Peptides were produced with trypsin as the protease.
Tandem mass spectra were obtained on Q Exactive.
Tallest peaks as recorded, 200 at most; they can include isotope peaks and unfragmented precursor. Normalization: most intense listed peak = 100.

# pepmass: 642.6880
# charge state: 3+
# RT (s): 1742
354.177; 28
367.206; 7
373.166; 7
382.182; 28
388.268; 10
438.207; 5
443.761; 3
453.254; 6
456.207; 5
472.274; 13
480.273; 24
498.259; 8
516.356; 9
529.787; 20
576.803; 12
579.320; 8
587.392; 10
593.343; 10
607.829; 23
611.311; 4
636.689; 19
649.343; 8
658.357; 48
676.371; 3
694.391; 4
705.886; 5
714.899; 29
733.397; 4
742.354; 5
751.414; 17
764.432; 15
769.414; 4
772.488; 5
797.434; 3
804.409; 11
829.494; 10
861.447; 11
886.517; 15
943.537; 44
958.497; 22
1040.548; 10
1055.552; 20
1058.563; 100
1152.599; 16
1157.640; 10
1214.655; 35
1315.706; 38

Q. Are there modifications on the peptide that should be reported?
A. No, none.

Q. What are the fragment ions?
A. 516.356 is y5, 587.392 is y6 +A, 829.494 is y9 +GNA, 886.517 is y10 +G, 443.761 is y10++, 943.537 is y11 +G, 472.274 is y11++, 1058.563 is y12 +D, 529.787 is y12++, 1157.640 is y13 +V, 579.320 is y13++, 1214.655 is y14 +G, 607.829 is y14++, 1315.706 is y15 +T, 658.357 is y15++, 714.899 is y16++ +I, 764.432 is y17++ +V, 1040.548 is b12, 649.343 is y15-H2O++, 705.886 is y16-H2O++, 593.343 is b7-H2O, 694.391 is b8-H2O, 751.414 is b9-H2O, 636.689 is p-H2O+++

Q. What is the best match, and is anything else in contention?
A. QGGGVVITGVDGGGNAAKAGLK (prob. 99%)